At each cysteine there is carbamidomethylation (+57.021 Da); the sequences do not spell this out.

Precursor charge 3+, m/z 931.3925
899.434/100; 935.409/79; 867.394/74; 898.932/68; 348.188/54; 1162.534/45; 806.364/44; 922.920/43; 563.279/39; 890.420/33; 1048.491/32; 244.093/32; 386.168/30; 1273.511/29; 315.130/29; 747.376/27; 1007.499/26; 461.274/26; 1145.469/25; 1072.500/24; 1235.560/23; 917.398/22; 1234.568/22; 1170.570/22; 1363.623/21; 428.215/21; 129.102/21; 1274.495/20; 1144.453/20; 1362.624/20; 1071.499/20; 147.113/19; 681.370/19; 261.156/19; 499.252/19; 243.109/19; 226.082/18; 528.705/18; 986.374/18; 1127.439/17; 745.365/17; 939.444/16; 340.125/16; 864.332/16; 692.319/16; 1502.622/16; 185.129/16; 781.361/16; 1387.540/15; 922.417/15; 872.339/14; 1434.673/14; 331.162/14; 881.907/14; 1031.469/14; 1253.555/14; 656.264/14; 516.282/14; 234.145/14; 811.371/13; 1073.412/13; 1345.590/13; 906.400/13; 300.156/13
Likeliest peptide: TN[+0.9840]SHTNSENSAENNQNLENESQNSK with an M+1 precursor
Conf.: 80%
Explained peaks: 935.41: y8, 348.19: y3, 1162.53: y10, 806.36: y7, 563.28: y5, 1048.49: y9, 315.13: internal AEN, 1145.47: b11 iso1, 917.40: y8-H2O, 129.10: y1-H2O, 1144.45: b11, 147.11: y1, 986.37: b9, 340.13: internal N[+0.9840]SH, 692.32: y6, 1387.54: b13, 872.34: b8, 331.16: y3-NH3, 1031.47: y9-NH3, 656.26: b6, 234.15: y2, 1073.41: b10

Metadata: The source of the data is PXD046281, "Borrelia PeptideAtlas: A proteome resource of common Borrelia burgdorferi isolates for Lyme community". The sample was sourced from Borreliella burgdorferi.